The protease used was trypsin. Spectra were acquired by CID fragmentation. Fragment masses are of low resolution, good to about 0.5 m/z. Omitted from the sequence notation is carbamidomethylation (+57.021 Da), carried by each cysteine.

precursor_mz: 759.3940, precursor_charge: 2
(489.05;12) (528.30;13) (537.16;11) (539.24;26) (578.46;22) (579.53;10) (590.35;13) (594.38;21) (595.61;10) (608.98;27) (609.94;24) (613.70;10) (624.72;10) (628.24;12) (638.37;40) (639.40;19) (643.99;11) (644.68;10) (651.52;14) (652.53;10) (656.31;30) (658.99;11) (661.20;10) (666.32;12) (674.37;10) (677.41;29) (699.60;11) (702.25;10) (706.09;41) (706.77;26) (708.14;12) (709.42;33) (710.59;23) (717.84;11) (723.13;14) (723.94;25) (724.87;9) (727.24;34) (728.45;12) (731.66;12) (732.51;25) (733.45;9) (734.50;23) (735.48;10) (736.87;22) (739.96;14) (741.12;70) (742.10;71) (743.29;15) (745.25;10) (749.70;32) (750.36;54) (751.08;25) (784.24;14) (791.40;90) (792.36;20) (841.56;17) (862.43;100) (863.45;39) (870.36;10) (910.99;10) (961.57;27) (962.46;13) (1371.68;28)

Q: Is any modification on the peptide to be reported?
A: Modifications to report: none.

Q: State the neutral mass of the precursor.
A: First m/z − 1.00728, then × 2: 1516.773 Da.

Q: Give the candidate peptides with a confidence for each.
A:
#1 ELQDAVAGGSTQTIK: confident

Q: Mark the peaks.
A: 539.24 b5-H2O | 590.35 y5 | 628.24 a6 | 638.37 y13 2+ or b6-H2O | 656.31 b6 | 677.41 y6 | 709.42 b7-H2O | 727.24 b7 | 734.50 y7 | 735.48 y7 isotope | 750.36 precursor-H2O 2+ | 791.40 y8 | 792.36 y8 isotope | 862.43 y9 | 863.45 y9 isotope | 961.57 y10 | 962.46 y10 isotope | 1371.68 b14

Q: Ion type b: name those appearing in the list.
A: b6, b7 and b14.

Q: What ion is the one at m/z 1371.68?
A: The peak at m/z 1371.68 is b14: the first 14 residues (ELQDAVAGGSTQTI), charge 1+.

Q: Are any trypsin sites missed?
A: No site was missed.

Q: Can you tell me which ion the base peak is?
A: m/z: 862.43 | Ion: y9 | Description: the last 9 residues (AGGSTQTIK), charge 1+